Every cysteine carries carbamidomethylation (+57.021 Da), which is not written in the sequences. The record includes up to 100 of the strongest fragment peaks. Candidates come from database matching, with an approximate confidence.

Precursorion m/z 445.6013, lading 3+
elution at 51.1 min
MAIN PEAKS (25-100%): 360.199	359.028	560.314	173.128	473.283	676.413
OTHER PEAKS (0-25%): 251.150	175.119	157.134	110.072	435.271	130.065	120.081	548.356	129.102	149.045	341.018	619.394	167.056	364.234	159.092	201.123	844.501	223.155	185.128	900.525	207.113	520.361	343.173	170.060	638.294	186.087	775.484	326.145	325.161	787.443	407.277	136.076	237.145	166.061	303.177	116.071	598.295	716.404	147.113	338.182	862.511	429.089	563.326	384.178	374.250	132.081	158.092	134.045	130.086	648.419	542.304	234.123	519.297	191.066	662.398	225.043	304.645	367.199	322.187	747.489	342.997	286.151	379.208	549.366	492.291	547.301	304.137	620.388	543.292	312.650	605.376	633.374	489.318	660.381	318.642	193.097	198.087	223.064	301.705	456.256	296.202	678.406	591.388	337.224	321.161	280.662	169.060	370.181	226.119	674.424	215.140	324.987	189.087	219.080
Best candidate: ALIHLAGVSLGQR
Conf.: 99%
Elemental formula: C59H103N19O16 | Intensity explained: 61% | Bond coverage: 11 of 12 | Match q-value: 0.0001 | Source protein: DNA (cytosine-5)-methyltransferase 1 (Dnmt1, P13864) | Protein positions: 589-601 | Taxon: Mus musculus | Neutral mass: 1333.782 Da | Order not shown by the fragments: A1-L2
Explained peaks: 175.119 -> y1 +R, 303.177 -> y2 +Q, 360.199 -> y3 +G, 473.283 -> y4 +L, 237.145 -> y4++, 560.314 -> y5 +S, 280.662 -> y5++, 716.404 -> y7 +GV, 787.443 -> y8 +A, 900.525 -> y9 +L, 519.297 -> y10++ +H, 185.128 -> b2 +AL, 435.271 -> b4 +IH, 548.356 -> b5 +L, 619.394 -> b6 +A, 676.413 -> b7 +G, 775.484 -> b8 +V, 862.511 -> b9 +S, 158.092 -> y1-NH3, 286.151 -> y2-NH3, 343.173 -> y3-NH3, 456.256 -> y4-NH3, 542.304 -> y5-H2O, 543.292 -> y5-NH3, 844.501 -> b9-H2O, 157.134 -> a2, 407.277 -> a4, 520.361 -> a5, 648.419 -> a7, 747.489 -> a8, 173.128 -> internal SL-CO, 186.087 -> internal GQ, 201.123 -> internal SL, 223.155 -> internal IH-CO, 251.150 -> internal IH, 322.187 -> internal HLA, 364.234 -> internal LIH, 379.208 -> internal HLAG, 110.072 -> imm. H

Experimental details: Derived from Mus musculus. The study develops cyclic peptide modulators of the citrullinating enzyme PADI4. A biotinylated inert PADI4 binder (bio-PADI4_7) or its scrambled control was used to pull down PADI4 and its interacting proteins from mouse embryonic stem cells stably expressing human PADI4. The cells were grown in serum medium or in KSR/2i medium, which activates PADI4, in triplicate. Conditions of this sample: strain: E14 mouse embryonic stem cells; material: cell lysate; genotype: stable expression of human PADI4; extract: cyclic peptide pull-down. Protease for the digest: trypsin. Spectra from Q Exactive, fragmentation method HCD.